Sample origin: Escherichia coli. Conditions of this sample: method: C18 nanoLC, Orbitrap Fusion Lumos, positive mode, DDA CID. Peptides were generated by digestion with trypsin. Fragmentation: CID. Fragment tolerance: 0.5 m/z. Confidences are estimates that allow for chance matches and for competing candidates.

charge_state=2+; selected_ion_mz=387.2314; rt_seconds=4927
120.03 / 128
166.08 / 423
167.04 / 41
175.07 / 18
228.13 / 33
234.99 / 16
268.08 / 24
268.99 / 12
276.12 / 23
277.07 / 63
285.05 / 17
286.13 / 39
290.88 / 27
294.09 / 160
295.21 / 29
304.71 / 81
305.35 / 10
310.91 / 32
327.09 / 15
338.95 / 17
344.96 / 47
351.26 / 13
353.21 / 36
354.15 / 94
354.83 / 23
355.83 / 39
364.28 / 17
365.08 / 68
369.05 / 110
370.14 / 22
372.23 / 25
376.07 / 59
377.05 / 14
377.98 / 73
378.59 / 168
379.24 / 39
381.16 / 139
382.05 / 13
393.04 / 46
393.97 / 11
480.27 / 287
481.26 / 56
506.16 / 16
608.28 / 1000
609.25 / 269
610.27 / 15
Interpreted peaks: 120.03 = Imm-F | 166.08 = y1 | 268.08 = b3 | 276.12 = y2-18 | 277.07 = y2-17 | 294.09 = y2 | 353.21 = a4 | 376.07 = y3-17 | 377.05 = y3-17 M+1 | 381.16 = b4 | 382.05 = b4 M+1 | 393.04 = y3 | 393.97 = y3 M+1 | 480.27 = b5 | 481.26 = b5 M+1 | 608.28 = b6 | 609.25 = b6 M+1
Putative peptide: APVIVQF [probable]
Formula: C38H60N8O9 | Calculated mass: 772.4483 Da | Matched intensity: 70% | Bond coverage: 4 of 6 | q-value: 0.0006 | Protein match: Fructose-bisphosphate aldolase class 2 (fbaA, P0AB72) | Protein's organism: Escherichia coli | Observed mass: 772.448 Da | Termini: one end was not made by the enzyme